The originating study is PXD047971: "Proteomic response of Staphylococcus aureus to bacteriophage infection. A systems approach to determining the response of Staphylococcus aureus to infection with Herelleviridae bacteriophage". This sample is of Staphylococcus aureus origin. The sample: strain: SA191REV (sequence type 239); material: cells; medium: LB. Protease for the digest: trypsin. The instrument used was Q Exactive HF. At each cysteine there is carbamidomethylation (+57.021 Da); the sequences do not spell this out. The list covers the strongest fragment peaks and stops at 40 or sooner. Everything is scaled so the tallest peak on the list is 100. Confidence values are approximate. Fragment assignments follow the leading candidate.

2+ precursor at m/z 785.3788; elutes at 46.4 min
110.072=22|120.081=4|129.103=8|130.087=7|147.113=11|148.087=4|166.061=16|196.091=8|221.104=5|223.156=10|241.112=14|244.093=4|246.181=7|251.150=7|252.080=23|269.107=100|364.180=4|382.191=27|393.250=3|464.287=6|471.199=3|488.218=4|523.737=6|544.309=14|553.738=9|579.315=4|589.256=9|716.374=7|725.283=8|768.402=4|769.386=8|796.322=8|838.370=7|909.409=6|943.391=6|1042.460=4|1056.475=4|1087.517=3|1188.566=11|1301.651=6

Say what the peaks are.
* 269.107 = b(2)
* 382.191 = b(3)
* 110.072 = immonium H
* 241.112 = a(2)
* 1188.566 = y(10)
* 147.113 = y(1)
* 223.156 = int HI-CO
* 553.738 = b(9)++
* 589.256 = b(10)++
* 129.103 = y(1)-H2O
* 246.181 = y(2)
* 716.374 = y(6)
* 130.087 = y(1)-NH3
* 251.150 = int HI
* 464.287 = y(4)
* 1301.651 = y(11)
* 120.081 = immonium F
* 579.315 = y(5)
* 364.180 = b(3)-H2O
* 393.250 = y(3)
* 1087.517 = y(9)
* 471.199 = int HDAF

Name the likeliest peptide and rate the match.
MHITNQEHDAFVK
Certainty: near certain
Also possible: -

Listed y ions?
y1, y2, y3, y4, y5, y6, y9, y10 and y11.